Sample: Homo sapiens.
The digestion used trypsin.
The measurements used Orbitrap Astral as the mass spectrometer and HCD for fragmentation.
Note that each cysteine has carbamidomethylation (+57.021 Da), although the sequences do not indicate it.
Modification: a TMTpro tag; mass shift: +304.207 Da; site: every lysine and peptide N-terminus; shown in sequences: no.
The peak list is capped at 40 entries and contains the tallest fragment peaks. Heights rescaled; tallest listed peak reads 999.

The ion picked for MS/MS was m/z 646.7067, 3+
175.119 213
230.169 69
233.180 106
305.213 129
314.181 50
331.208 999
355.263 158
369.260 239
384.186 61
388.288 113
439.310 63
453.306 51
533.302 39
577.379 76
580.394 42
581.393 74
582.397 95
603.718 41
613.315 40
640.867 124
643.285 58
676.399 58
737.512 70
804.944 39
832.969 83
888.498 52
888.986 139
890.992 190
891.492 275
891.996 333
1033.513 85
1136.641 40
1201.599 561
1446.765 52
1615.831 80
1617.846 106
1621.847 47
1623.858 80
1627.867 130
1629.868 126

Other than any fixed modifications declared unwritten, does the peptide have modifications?
None to report.

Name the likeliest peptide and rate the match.
1) KPASQCVLDGVR 0.99

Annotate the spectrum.
175.119 y1 | 305.213 whole tag | 314.181 y3-NH3 | 331.208 y3 | 369.260 b1++ | 384.186 int PASQ | 453.306 b3++ | 640.867 b6++ | 643.285 int PASQCV | 737.512 b1 | 832.969 b10++ | 1033.513 y9 | 1201.599 y11

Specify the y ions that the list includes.
y1, y3, y9 and y11.

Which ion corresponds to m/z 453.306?
Ion: b3++. m/z: 453.306. Corresponds to the first 3 residues (KPA), charge 2+.

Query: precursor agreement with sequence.
The expected m/z is 646.7077, making the error -1.6 ppm.

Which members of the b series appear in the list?
b1, b3, b6 and b10.